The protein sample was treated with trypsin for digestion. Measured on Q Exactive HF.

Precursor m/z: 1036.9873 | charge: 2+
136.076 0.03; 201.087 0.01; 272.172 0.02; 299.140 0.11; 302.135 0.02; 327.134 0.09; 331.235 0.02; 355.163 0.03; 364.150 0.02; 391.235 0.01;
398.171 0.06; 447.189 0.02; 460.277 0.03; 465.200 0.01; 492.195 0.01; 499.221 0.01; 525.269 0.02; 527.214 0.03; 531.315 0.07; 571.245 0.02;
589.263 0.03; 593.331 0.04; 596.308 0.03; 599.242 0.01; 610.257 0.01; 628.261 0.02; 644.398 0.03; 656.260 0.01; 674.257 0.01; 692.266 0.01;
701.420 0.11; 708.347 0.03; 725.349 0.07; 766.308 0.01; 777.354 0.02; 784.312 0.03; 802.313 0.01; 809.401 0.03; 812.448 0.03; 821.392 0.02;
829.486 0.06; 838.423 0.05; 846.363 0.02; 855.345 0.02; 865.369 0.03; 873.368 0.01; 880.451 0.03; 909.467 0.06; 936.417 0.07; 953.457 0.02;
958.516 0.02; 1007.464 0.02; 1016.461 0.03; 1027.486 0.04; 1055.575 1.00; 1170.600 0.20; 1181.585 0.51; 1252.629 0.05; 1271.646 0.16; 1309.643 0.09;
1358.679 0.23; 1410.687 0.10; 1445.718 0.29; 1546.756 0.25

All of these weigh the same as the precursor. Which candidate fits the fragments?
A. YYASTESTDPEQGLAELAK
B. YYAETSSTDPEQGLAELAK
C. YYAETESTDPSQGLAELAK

B = YYAETSSTDPEQGLAELAK.

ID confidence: 0.99
Peak identities:
- y(3) +LAK, 331.235
- y(4) +E, 460.277
- y(5) +A, 531.315
- y(6) +L, 644.398
- y(7) +G, 701.420
- y(8) +Q, 829.486
- y(9) +E, 958.516
- y(10) +P, 1055.575
- y(11) +D, 1170.600
- y(12) +T, 1271.646
- y(13) +S, 1358.679
- y(14) +S, 1445.718
- y(15) +T, 1546.756
- b(2) +YY, 327.134
- b(3) +A, 398.171
- b(4) +E, 527.214
- b(5) +T, 628.261
- y(8)-NH3, 812.448
- b(5)-H2O, 610.257
- b(7)-H2O, 784.312
- a(2), 299.140
- a(4), 499.221
- AE internal, 201.087
- AET internal, 302.135
- PEQ internal, 355.163
- YAE internal, 364.150
- YAET internal, 465.200
- PEQGL internal, 525.269
- PEQGLA internal, 596.308
- Y immonium, 136.076
Further peaks fit a co-eluting peptide: STGGEETTGAPGFATDFEAVK (2+, m/z 1036.48): y(5) 593.331, y(7) 809.401, y(11) 1181.585, y(12) 1252.629, y(13) 1309.643, y(14) 1410.687